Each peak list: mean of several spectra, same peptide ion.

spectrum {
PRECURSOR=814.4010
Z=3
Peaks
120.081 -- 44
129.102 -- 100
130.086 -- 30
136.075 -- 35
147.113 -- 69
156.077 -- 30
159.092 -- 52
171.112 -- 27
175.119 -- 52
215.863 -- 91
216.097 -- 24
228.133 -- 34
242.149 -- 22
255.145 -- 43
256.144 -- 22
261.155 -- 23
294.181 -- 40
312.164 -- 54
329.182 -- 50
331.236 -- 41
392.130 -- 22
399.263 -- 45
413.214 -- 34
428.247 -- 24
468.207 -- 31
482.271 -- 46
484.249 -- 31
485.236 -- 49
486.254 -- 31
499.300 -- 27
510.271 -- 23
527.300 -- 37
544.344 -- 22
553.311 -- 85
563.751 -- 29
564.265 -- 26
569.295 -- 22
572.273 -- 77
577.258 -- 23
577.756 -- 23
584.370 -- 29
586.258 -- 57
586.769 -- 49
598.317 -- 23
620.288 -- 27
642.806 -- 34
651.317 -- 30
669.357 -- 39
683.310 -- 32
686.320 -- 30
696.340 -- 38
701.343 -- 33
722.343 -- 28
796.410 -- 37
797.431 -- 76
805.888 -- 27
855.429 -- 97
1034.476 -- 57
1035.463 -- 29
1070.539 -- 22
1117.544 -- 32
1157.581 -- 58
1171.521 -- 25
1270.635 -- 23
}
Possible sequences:
- WNYRPESTHLSSKPFETSFK [90%]
PTMs: none | Matched intensity: 38% | Bond coverage: 9 of 19
Ion assignments:
120.08 → imm. F
129.10 → y_1-H2O
130.09 → y_1-NH3
136.08 → imm. Y
147.11 → y_1
159.09 → imm. W
294.18 → y_2
482.27 → y_4
577.26 → b_9-H2O²⁺
577.76 → b_9-NH3²⁺
586.26 → b_9²⁺
586.77 → b_9²⁺ M+1
620.29 → b_4
642.81 → b_10²⁺
686.32 → b_11²⁺
855.43 → y_7
1034.48 → b_8
1035.46 → b_8 M+1
1070.54 → y_9
1157.58 → y_10
1171.52 → b_9
1270.64 → y_11

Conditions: The sample was obtained from Escherichia coli. Fragmentation by HCD.